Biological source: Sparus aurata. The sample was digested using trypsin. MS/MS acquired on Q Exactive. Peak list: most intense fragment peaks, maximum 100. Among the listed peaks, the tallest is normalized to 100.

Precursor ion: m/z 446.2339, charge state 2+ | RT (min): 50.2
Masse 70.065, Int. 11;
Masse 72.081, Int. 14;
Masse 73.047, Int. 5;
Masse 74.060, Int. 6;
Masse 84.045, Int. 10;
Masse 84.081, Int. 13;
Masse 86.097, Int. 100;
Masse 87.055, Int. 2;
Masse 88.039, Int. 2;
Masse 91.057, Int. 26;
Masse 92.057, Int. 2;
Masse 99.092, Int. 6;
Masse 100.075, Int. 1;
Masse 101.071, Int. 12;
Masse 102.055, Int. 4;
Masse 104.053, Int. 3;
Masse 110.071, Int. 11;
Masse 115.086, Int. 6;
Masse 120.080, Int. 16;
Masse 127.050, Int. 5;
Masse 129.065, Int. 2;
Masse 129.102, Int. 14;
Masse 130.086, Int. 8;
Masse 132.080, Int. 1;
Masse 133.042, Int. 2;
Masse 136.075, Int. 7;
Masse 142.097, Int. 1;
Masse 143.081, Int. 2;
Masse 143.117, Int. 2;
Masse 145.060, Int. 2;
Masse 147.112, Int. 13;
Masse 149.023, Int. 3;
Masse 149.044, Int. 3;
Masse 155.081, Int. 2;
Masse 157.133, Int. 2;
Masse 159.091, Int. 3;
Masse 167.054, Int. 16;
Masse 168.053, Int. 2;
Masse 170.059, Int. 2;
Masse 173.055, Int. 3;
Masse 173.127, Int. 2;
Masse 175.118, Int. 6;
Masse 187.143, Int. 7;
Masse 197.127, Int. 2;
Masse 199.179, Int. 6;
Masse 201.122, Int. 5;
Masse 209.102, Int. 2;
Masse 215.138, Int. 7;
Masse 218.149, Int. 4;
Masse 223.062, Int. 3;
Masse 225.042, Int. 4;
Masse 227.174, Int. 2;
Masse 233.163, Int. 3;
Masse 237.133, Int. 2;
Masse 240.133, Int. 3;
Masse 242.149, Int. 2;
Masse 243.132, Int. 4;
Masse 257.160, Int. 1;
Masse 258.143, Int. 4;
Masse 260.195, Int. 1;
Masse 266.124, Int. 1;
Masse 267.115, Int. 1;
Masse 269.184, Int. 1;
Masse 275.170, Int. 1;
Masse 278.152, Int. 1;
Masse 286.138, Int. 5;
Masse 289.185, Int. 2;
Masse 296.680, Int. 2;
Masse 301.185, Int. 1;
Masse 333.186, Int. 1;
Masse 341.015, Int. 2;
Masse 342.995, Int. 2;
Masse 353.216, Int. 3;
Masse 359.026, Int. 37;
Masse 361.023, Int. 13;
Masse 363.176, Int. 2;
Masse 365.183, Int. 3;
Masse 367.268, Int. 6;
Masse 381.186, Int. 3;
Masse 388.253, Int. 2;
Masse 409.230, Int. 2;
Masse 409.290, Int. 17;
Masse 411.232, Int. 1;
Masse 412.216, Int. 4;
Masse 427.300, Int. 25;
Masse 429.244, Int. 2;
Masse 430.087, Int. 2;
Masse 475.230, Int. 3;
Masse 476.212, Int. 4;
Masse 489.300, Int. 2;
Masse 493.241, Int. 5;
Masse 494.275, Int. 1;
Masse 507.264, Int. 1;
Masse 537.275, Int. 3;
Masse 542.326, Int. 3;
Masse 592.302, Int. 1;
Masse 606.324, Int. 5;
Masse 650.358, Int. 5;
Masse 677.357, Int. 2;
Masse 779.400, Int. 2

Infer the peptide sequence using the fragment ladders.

Converting the precursor at m/z 446.2339 (2+) to neutral mass gives 890.453 Da.

y series, read from the C-terminus, beginning at water plus a proton (19.018):
y1 147.112: +128.094 = K
y2 218.149: +71.037 = A
y3 365.183: +147.034 = M(+15.99)
y4 493.241: +128.058 = Q
y5 606.324: +113.083 = L/I
Remaining mass between the last y ion and MH+: 285.14 = a gap that may be E + R, or V + W (this step gives no order)

Reading the b ions from the N-terminus, with a proton (1.007) as the start:
b2 173.055: +172.048 = a gap that may be D + G (this step gives no order)
b3 286.138: +113.083 = L/I

So far the sequence reads [172.048 Da]LLQM(ox)AK, with masses in place of the unread parts. I and L are not distinguished.

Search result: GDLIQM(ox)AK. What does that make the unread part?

172.048 Da is GD, whose residues add up to 172.048.
Its calculated mass is 890.453 Da, and the precursor gives 890.453.

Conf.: 99%
Peaks accounted for: {"Imm-L/I": 86.10, "y1-H2O": 129.10, "Imm-K-NH3": 84.08, "y1": 147.11, "Imm-Q": 101.07, "Imm-Q-NH3": 84.05, "y1-NH3": 130.09, "y4": 493.24, "y5": 606.32, "b3": 286.14, "y2-NH3": 201.12, "y2": 218.15, "a3": 258.14, "y4-NH3": 476.21, "y4-H2O": 475.23, "y5-CH4SO": 542.33, "y3": 365.18, "b2": 173.06, "Imm-M": 104.05, "a2": 145.06, "y4-CH4SO": 429.24, "Imm-D": 88.04, "y3-CH4SO": 301.19}
Probably co-isolated: AAVHQLTQSLAAK, charge 3, m/z 446.59; its peaks: b2 143.08, b3 242.15, y3 289.19, y5 489.30, b5 507.26